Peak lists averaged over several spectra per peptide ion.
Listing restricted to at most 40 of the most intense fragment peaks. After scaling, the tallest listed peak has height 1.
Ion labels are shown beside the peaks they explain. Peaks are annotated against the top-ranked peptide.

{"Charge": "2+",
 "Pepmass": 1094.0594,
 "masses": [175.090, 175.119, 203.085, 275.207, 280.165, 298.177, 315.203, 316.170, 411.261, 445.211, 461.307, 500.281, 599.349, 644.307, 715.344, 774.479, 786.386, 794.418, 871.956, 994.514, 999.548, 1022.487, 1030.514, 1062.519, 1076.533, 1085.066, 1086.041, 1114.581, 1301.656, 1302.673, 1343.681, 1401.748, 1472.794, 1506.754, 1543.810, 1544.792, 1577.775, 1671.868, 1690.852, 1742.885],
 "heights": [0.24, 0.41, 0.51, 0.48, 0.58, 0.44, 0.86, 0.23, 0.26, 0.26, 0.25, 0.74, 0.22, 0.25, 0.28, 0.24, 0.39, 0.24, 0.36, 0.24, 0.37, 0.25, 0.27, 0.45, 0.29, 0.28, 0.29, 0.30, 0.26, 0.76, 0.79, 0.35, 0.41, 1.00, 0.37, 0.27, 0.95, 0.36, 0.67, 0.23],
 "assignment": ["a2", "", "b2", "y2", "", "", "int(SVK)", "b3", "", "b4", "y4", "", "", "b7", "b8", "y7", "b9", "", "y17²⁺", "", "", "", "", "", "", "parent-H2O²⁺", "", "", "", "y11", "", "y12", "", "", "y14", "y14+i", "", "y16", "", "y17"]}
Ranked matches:
#1 AMIEAGAAAVHFEDQ(+0.98)LASVKK - high
PTMs: deamidation on Q15; Chemical formula: C96H155N25O31S; Bond coverage: 11 of 20; From protein: Isocitrate lyase (aceA, P0A9G6); Residues whose order the peaks leave open: A1-M2, G6-A7, H11-D14, Q15-A17, S18-V19

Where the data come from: organism=Escherichia coli. Fragmentation: HCD.